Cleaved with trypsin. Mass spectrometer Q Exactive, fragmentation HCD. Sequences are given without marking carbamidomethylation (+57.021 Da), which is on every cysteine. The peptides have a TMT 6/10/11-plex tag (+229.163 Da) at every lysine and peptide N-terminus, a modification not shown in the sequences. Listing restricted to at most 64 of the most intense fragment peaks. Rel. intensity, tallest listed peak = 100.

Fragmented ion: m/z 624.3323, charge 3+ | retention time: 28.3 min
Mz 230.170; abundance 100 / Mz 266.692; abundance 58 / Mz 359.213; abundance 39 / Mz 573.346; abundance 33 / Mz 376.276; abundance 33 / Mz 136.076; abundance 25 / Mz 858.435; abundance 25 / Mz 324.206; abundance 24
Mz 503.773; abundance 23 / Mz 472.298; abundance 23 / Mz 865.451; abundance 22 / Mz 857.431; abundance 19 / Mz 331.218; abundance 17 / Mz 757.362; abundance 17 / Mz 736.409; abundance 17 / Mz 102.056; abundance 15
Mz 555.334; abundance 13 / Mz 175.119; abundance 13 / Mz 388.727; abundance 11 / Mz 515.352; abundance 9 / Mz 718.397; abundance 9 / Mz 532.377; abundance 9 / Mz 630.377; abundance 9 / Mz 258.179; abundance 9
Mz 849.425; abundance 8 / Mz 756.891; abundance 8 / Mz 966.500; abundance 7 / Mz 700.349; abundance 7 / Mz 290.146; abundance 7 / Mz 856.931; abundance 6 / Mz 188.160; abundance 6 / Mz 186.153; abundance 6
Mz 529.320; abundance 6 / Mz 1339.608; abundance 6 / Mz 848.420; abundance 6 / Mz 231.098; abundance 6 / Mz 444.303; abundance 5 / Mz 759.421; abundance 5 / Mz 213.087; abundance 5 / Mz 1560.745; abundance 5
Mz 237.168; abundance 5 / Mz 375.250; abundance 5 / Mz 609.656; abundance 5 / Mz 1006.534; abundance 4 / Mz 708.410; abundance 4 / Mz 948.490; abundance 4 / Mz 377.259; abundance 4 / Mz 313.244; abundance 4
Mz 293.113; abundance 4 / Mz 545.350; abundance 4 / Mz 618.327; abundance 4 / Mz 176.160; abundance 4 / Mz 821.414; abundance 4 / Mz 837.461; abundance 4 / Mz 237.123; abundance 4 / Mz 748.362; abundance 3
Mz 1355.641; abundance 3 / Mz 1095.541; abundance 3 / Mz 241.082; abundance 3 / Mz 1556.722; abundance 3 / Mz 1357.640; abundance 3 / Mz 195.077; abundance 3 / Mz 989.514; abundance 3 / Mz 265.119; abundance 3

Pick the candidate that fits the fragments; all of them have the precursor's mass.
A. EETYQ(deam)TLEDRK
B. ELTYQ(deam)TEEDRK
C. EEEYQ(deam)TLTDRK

B fits best.

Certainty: confident
Matched peaks: 376.276 y_1 | 532.377 y_2 | 266.692 y_2++ | 324.206 y_3++ | 388.727 y_4++ | 1006.534 y_6 | 503.773 y_6++ | 700.349 y_9++ | 756.891 y_10++ | 359.213 b_1 | 472.298 b_2 | 573.346 b_3 | 736.409 b_4 | 865.451 b_5 | 966.500 b_6 | 1095.541 b_7 | 1339.608 b_9 | 748.362 b_10++ | 515.352 y_2-NH3 | 258.179 y_2-NH3++ | 630.377 y_3-NH3 | 759.421 y_4-NH3 | 989.514 y_6-NH3 | 555.334 b_3-H2O | 718.397 b_4-H2O | 848.420 b_5-NH3 | 948.490 b_6-H2O | 331.218 a_1 | 444.303 a_2 | 545.350 a_3 | 708.410 a_4 | 837.461 a_5 | 618.327 prec-H2O+++ | 213.087 int. Q(deam)T-H2O | 231.098 int. Q(deam)T | 237.123 int. TY-CO | 265.119 int. TY | 293.113 int. YQ(deam) | 102.056 immonium E | 136.076 immonium Y | 230.170 intact tag